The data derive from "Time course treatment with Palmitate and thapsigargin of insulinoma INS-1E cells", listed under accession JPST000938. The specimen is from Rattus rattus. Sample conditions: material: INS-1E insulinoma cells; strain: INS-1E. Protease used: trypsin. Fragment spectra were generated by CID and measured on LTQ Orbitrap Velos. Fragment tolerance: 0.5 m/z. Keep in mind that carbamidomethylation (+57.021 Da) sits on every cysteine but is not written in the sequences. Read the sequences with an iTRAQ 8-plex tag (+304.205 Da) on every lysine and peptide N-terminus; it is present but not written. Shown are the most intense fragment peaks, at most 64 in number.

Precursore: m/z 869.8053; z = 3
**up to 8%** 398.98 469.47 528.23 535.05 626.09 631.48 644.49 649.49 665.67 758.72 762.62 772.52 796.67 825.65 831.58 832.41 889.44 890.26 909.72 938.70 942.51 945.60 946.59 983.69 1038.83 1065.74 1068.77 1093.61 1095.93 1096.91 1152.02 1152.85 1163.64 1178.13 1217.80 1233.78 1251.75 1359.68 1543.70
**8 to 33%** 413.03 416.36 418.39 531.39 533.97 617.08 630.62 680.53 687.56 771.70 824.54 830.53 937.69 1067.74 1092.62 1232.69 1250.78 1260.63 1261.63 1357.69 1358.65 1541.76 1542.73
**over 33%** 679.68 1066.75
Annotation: 679.68 [y(12)++], 1066.75 [b(7)], 533.97 [b(7)++], 1067.74 [b(7) isotope], 1541.76 [y(14)], 830.53 [y(7)], 1542.73 [y(14) isotope], 771.70 [y(14)++], 687.56 [b(4)], 413.03 [b(5)++], 1260.63 [y(11)], 1357.69 [y(12)], 824.54 [b(5)], 630.62 [b(3)], 1250.78 [b(9)], 1358.65 [y(12) isotope], 531.39 [y(4)], 418.39 [b(1)], 937.69 [b(6)], 416.36 [y(3)], 1092.62 [y(9)], 617.08 [b(9)-H2O++], 1261.63 [y(11) isotope], 831.58 [y(7) isotope], 945.60 [y(8)], 1096.91 [b(18)++], 469.47 [b(6)++], 1251.75 [b(9) isotope], 631.48 [b(3) isotope], 946.59 [y(8) isotope], 825.65 [b(5) isotope], 626.09 [b(9)++], 1093.61 [y(9) isotope], 644.49 [y(5)], 938.70 [b(6) isotope], 758.72 [b(12)++], 1163.64 [y(10)]
Putative peptide: ILVGHLEPSPPAFDGELDLQR
Match probability: 99%
Precursor error: -2.7 ppm; Source protein: Zinc finger protein 219 (Zfp219, A6KEF7); Location: 8-28; Neutral mass: 2606.394 Da